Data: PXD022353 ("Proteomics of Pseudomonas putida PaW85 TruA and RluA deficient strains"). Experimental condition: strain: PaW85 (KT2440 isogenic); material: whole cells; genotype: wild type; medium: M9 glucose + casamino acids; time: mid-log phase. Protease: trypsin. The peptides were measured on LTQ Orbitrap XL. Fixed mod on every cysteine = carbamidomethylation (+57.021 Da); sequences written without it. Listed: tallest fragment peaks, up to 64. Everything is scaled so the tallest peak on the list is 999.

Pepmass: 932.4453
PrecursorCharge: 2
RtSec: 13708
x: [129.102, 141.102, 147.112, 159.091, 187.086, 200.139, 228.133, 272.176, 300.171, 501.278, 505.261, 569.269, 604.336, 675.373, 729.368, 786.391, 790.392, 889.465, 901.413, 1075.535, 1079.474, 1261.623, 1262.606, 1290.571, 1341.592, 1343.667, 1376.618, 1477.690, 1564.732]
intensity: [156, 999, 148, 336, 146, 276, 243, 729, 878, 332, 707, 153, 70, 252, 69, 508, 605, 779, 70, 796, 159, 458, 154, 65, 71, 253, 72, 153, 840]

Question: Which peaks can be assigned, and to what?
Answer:
147.112 y1
505.261 y5
604.336 y6
675.373 y7
790.392 y8
889.465 y9
1075.535 y10
1261.623 y11
1477.690 y13
1564.732 y14
300.171 b2
129.102 y1-H2O
272.176 a2
228.133 int. AVG
159.091 imm(W)

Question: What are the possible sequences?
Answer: IWSTDWWVDAVGTAEK
Posterior probability: 99%
Other possibilities: none